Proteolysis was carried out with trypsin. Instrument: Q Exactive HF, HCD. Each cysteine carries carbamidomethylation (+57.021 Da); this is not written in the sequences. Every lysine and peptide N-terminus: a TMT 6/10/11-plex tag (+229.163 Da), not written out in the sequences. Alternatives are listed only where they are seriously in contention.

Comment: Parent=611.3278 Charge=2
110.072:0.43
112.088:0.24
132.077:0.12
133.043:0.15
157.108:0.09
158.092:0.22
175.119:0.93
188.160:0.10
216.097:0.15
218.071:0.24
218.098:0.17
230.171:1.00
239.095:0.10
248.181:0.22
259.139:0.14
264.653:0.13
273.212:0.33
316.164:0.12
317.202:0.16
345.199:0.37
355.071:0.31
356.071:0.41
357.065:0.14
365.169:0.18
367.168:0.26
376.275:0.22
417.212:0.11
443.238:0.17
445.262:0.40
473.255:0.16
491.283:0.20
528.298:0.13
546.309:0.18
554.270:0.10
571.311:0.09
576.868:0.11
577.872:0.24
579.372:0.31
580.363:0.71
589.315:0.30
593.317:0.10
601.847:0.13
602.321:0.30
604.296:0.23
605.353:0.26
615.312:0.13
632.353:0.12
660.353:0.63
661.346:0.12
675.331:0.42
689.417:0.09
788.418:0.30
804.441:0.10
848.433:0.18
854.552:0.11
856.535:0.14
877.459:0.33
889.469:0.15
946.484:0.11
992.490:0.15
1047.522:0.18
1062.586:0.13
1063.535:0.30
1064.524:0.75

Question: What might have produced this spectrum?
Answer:
- DQMAITGTR (confident, 99%)

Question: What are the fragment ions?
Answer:
112.088 immonium R-NH3
157.108 y1-H2O
158.092 y1-NH3
175.119 y1
230.171 tag ion
259.139 y2-NH3
316.164 y3-NH3
317.202 a1
345.199 b1
417.212 y4-NH3
445.262 a2
473.255 b2
602.321 parent-H2O++
604.296 b3
675.331 b4
788.418 b5
877.459 y8
889.469 b6
946.484 b7
1047.522 b8

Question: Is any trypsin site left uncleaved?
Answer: The peptide contains none.

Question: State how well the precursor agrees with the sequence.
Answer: Referenced to the computed m/z of 611.3266, the error is +2.0 ppm.

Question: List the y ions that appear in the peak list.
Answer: y1 and y8.

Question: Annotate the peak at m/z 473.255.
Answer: m/z 473.255 is b2: the first 2 residues (DQ), charge 1+.